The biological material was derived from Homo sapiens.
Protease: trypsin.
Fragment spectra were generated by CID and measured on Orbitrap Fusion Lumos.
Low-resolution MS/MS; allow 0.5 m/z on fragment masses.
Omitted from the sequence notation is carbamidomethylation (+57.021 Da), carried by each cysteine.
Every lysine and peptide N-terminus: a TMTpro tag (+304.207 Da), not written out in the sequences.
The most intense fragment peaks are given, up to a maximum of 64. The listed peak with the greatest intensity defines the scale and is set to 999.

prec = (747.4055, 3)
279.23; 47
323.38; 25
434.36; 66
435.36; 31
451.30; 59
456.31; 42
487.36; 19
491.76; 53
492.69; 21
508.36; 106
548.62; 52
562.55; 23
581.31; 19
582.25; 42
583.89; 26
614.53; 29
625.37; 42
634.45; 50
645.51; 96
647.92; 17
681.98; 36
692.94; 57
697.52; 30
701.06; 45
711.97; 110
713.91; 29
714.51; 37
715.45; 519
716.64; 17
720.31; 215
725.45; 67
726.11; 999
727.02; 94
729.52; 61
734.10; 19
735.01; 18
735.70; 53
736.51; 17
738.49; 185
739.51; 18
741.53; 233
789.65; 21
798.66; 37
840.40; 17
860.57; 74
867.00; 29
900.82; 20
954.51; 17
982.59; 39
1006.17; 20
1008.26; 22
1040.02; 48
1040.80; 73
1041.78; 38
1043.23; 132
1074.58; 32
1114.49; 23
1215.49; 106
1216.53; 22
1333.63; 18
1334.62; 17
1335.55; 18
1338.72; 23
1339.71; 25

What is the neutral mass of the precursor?
2239.195 Da, calculated as (m/z − 1.00728) × 3.

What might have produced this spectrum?
CM(ox)LDAALATLNTHGK, near certain

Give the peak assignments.
451.30 is y1 | 508.36 is y2 | 645.51 is y3 | 323.38 is y3²⁺ | 860.57 is y5 | 1074.58 is y7 | 701.06 is y11²⁺ | 725.45 is b3 | 982.59 is b6 | 583.89 is b8²⁺ | 634.45 is b9²⁺ | 798.66 is b12²⁺ | 867.00 is b13²⁺ | 434.36 is y1-NH3 | 729.52 is y4-NH3 | 625.37 is b9-H2O²⁺ | 681.98 is b10-H2O²⁺ | 697.52 is a3 | 741.53 is precursor-H2O³⁺

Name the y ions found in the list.
y1, y2, y3, y5, y7 and y11.